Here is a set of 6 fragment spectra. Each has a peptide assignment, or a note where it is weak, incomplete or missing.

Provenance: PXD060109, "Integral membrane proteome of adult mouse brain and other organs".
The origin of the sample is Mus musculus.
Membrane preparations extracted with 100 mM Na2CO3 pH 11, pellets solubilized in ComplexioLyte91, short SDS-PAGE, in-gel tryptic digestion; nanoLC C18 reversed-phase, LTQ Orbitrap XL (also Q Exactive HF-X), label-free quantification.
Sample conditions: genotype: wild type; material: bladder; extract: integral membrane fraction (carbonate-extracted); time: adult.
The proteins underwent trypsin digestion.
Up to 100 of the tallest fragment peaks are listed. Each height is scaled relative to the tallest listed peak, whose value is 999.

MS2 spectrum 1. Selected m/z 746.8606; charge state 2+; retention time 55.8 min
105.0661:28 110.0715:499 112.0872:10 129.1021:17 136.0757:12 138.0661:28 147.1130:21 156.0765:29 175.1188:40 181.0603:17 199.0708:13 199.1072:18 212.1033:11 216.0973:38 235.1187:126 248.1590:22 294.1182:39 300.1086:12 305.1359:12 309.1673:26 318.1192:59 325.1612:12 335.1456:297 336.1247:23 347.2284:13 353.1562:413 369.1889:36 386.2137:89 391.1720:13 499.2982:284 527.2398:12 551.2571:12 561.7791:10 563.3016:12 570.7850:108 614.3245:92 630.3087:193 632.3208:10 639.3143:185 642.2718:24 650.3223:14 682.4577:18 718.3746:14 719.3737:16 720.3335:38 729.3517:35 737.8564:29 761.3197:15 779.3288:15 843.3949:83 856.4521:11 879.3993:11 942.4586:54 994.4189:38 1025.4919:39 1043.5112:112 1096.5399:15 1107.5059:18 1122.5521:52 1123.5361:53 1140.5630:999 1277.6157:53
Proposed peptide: SQHPTVNDDLPNR
Conf.: near certain
Calculated mass: 1491.7066 Da | From protein: Flavin-containing monooxygenase 5 (Fmo5, P97872)
Matched peaks: 110.07 = imm(H); 112.09 = imm(R-NH3); 175.12 = y1; 199.07 = b2-NH3; 199.11 = internal-PT; 212.10 = internal-PN; 216.10 = b2; 235.12 = internal-HP; 325.16 = a3; 335.15 = b3-H2O; 353.16 = b3; 369.19 = y3-NH3; 386.21 = y3; 499.30 = y4; 551.26 = b5; 561.78 = y10-H2O++; 570.79 = y10++; 614.32 = y5; 630.31 = y11-H2O++; 639.31 = y11++; 642.27 = internal-PTVNDD; 650.32 = b6; 729.35 = y6; 737.86 = p-H2O++; 843.39 = y7; 879.40 = b8; 942.46 = y8; 994.42 = b9; 1025.49 = y9-H2O; 1043.51 = y9; 1107.51 = b10; 1122.55 = y10-H2O; 1123.54 = y10-NH3; 1140.56 = y10; 1277.62 = y11

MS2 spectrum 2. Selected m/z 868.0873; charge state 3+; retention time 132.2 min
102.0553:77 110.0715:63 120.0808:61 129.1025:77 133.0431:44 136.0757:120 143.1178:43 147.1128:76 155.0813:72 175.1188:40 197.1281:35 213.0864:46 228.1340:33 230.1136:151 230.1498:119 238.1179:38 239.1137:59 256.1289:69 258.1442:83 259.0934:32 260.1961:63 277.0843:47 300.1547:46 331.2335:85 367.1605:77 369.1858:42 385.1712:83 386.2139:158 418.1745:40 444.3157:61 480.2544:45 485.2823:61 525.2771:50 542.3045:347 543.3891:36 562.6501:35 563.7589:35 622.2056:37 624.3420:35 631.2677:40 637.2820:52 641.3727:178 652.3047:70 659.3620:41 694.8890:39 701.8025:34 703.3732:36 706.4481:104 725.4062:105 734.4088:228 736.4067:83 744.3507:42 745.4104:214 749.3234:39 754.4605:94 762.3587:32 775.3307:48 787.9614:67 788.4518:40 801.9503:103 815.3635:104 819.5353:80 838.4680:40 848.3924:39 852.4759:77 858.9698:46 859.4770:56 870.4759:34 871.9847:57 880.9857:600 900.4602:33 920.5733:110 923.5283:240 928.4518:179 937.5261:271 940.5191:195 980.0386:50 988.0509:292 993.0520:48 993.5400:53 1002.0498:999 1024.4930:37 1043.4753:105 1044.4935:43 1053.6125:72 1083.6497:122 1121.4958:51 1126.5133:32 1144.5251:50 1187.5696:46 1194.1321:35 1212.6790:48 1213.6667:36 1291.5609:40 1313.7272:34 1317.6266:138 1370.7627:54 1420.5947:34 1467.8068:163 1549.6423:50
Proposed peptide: HTIQGDYIDTM[+15.9949]EEIADLVGVRPN
Conf.: near certain
Calculated mass: 2601.2381 Da | From protein: Flavin-containing monooxygenase 5 (Fmo5, P97872)
Matched peaks: 102.06 = imm(E); 110.07 = imm(H); 136.08 = imm(Y); 213.09 = y2-NH3; 230.11 = y2; 239.11 = b2; 300.15 = internal-IAD; 369.19 = y3-NH3; 386.21 = y3; 480.25 = b4; 485.28 = y4; 525.28 = y5-NH3; 542.30 = y5; 563.76 = b10-H2O++; 624.34 = y6-NH3; 637.28 = b11-H2O++; 641.37 = y6; 652.30 = b6; 701.80 = b12-H2O++; 754.46 = y7; 775.33 = b13++; 815.36 = b7; 900.46 = a8; 928.45 = b8; 940.52 = y9; 1024.49 = y18-H2O++; 1043.48 = b9; 1053.61 = y10; 1126.51 = b10-H2O; 1144.53 = b10; 1291.56 = b11; 1420.59 = b12; 1549.64 = b13

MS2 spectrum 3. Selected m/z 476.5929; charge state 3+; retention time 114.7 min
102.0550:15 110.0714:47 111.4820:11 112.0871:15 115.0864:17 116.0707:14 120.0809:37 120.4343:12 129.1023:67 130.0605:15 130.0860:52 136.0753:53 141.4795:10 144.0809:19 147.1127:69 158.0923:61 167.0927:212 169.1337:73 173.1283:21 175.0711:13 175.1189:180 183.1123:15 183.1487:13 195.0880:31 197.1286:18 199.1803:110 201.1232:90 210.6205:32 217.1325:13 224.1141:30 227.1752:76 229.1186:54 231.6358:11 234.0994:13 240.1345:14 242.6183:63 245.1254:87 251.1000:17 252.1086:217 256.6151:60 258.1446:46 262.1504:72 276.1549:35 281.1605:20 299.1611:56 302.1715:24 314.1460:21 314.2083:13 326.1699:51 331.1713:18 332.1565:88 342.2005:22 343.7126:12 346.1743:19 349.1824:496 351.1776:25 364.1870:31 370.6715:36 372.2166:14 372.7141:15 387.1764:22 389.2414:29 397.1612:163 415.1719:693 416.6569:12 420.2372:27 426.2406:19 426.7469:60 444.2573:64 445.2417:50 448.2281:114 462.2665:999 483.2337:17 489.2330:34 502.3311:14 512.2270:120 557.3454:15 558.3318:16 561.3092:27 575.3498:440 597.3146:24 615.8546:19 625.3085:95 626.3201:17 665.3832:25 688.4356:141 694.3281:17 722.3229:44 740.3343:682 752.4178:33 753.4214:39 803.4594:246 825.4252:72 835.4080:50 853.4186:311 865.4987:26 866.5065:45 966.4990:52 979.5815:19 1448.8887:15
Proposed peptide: H[+57.0215]GYPIDLLLSSR
Conf.: likely
Not ruled out: [+57.0215]-HGYPIDLLLSSR (long shot)
From protein: Flavin-containing monooxygenase 5 (Fmo5, P97872)
Matched peaks (first sequence): 110.07 = imm(H); 112.09 = imm(R-NH3); 136.08 = imm(Y); 158.09 = y1-NH3; 167.09 = a1; 173.13 = internal-LS-CO; 175.07 = internal-SS; 175.12 = y1; 183.11 = internal-LS-H2O; 199.18 = internal-LL-CO; 201.12 = internal-LS; 224.11 = a2; 227.18 = internal-LL; 229.12 = internal-ID; 231.64 = y4++; 234.10 = b2-H2O; 245.13 = y2-NH3; 252.11 = b2; 256.62 = b4++; 262.15 = y2; 314.21 = internal-LLS; 326.17 = internal-PID; 331.17 = y3-H2O; 332.16 = y3-NH3; 342.20 = internal-IDL; 349.18 = y3; 370.67 = b6++; 387.18 = a3; 397.16 = b3-H2O; 415.17 = b3; 444.26 = y4-H2O; 445.24 = y4-NH3; 462.27 = y4; 489.23 = internal-YPID; 512.23 = b4; 557.35 = y5-H2O; 575.35 = y5; 597.31 = a5; 625.31 = b5; 688.44 = y6; 722.32 = b6-H2O; 740.33 = b6; 803.46 = y7; 825.43 = a7; 835.41 = b7-H2O; 853.42 = b7; 966.50 = b8

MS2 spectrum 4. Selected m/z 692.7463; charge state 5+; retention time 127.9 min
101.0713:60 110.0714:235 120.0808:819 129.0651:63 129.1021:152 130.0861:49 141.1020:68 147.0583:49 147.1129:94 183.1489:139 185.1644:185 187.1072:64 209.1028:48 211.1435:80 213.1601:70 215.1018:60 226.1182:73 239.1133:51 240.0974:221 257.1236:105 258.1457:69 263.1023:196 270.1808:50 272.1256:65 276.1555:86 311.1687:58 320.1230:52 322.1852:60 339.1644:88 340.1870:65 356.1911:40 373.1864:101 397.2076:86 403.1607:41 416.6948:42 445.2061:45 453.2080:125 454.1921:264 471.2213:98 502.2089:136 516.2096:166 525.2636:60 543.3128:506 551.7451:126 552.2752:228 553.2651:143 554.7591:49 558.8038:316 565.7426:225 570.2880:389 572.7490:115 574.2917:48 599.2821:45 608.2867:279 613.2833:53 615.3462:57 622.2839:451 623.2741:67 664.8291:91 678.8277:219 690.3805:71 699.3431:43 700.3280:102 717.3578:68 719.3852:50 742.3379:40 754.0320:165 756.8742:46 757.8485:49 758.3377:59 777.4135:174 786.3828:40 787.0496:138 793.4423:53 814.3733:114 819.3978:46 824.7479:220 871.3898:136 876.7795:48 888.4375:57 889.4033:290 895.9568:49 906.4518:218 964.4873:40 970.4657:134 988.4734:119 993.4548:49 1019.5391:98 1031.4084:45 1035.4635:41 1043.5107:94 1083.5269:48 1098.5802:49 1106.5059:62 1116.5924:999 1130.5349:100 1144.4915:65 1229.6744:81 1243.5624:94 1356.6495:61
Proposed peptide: QQVDVFDGVLVC[+71.0371]TGHHTDAHLPLESFPGIEK
Conf.: very likely
Calculated mass: 3458.6929 Da | From protein: Flavin-containing monooxygenase 5 (Fmo5, P97872)
Matched peaks: 101.07 = a1; 110.07 = imm(H); 120.08 = imm(F); 129.10 = y1-H2O; 130.09 = y1-NH3; 147.11 = y1; 183.15 = internal-LP-CO; 185.16 = internal-VL-CO; 187.11 = internal-VD-CO; 209.10 = internal-AH; 211.14 = internal-LP; 213.16 = internal-VL; 215.10 = internal-VD; 239.11 = b2-H2O; 240.10 = b2-NH3; 257.12 = b2; 258.15 = y2-H2O; 263.10 = internal-FD; 270.18 = internal-GVL; 272.13 = internal-DGV; 276.16 = y2; 320.12 = internal-FDG; 322.19 = internal-AHL; 339.16 = b3-NH3; 340.19 = internal-PLE; 356.19 = b3; 397.21 = internal-PGIE; 453.21 = b4-H2O; 454.19 = b4-NH3; 471.22 = b4; 543.31 = y5; 552.28 = b5-H2O; 553.27 = b5-NH3; 558.80 = y10++; 570.29 = b5; 615.35 = y11++; 690.38 = y6; 699.34 = b6-H2O; 700.33 = b6-NH3; 717.36 = b6; 719.39 = y13++; 754.03 = y20+++; 777.41 = y7; 787.05 = y21+++; 814.37 = b7-H2O; 824.75 = y22+++; 871.39 = b8-H2O; 876.78 = y24+++; 888.44 = y8-H2O; 889.40 = b8; 895.96 = y16++; 906.45 = y8; 964.49 = y17++; 970.47 = b9-H2O; 988.47 = b9; 1019.54 = y9; 1043.51 = y19++; 1098.58 = y10-H2O; 1116.59 = y10; 1130.53 = y20++; 1229.67 = y11; 1356.65 = b12-H2O

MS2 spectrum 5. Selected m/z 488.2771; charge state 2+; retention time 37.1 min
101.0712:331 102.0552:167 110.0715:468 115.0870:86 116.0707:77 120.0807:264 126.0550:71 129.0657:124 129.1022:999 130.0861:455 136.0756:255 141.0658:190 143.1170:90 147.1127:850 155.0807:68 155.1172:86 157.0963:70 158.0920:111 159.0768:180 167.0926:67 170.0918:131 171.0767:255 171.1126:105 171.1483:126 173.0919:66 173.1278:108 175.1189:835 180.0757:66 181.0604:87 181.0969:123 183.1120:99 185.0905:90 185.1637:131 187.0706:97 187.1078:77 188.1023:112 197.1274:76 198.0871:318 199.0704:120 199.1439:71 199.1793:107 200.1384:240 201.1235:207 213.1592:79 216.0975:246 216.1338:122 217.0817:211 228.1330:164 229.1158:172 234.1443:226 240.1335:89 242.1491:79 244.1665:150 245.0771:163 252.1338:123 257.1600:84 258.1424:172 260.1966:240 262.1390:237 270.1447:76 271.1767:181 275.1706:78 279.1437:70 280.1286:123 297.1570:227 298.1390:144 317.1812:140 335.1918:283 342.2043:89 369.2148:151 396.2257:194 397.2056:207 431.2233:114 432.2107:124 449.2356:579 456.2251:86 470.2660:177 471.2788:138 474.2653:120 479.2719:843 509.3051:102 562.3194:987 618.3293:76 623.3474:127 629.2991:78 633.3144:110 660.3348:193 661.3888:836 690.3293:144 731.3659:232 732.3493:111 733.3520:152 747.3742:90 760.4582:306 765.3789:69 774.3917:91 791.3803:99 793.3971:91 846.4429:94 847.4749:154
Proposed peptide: QSVVINTSK
Conf.: near certain
Calculated mass: 974.5397 Da | From protein: Flavin-containing monooxygenase 5 (Fmo5, P97872)
Matched peaks: 101.07 = a1; 129.10 = y1-H2O; 130.09 = y1-NH3; 147.11 = y1; 171.15 = internal-VV-CO; 185.16 = internal-VI-CO; 187.11 = internal-SV; 188.10 = a2; 198.09 = b2-H2O; 199.07 = b2-NH3; 199.14 = internal-VV; 200.14 = internal-IN-CO; 213.16 = internal-VI; 216.10 = b2; 216.13 = y2-H2O; 228.13 = internal-IN; 234.14 = y2; 297.16 = b3-H2O; 298.14 = b3-NH3; 317.18 = y3-H2O; 335.19 = y3; 396.23 = b4-H2O; 397.21 = b4-NH3; 431.22 = y4-H2O; 432.21 = y4-NH3; 449.24 = y4; 479.27 = p-H2O++; 509.31 = b5-H2O; 562.32 = y5; 623.35 = b6-H2O; 661.39 = y6; 760.46 = y7

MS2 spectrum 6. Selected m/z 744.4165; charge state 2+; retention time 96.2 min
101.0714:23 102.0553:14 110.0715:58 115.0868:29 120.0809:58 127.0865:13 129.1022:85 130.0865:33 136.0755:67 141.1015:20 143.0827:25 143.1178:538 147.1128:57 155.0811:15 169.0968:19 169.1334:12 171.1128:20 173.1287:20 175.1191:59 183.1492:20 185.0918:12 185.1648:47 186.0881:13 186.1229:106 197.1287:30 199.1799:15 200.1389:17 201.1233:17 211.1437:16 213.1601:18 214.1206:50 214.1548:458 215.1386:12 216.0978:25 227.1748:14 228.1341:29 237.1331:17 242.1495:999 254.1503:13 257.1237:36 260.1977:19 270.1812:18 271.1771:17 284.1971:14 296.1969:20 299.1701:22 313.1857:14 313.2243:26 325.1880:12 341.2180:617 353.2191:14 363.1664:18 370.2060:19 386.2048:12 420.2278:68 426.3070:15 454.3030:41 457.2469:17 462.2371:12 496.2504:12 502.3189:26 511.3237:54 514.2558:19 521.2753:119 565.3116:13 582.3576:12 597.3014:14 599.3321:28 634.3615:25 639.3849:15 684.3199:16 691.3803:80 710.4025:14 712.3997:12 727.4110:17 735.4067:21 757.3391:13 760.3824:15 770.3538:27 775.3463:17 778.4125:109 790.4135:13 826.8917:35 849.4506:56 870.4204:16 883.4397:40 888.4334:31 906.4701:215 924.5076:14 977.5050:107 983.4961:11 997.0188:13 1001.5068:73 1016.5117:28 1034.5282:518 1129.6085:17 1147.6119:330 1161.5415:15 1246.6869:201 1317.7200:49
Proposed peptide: [+57.0215]-IAVIGAGASGLTC[+57.0215]IK
Conf.: very likely
Calculated mass: 1486.8177 Da | From protein: Flavin-containing monooxygenase 5 (Fmo5, P97872)
Matched peaks: 129.10 = y1-H2O; 130.09 = y1-NH3; 143.12 = a1; 147.11 = y1; 171.11 = b1; 185.16 = internal-VI-CO; 186.09 = internal-GAG; 197.13 = internal-LT-H2O; 213.16 = internal-VI; 214.15 = a2; 215.14 = internal-LT; 216.10 = internal-GAS; 242.15 = b2; 257.12 = internal-GAGA; 260.20 = y2; 270.18 = internal-VIG; 284.20 = internal-AVI; 299.17 = internal-IGAG; 313.22 = a3; 341.22 = b3; 420.23 = y3; 426.31 = a4; 454.30 = b4; 511.32 = b5; 521.28 = y4; 582.36 = b6; 634.36 = y5; 639.38 = b7; 691.38 = y6; 735.41 = p-H2O++; 778.41 = y7; 849.45 = y8; 906.47 = y9; 977.51 = y10; 1016.51 = y11-H2O; 1034.53 = y11; 1129.61 = y12-H2O; 1147.61 = y12; 1246.69 = y13; 1317.72 = y14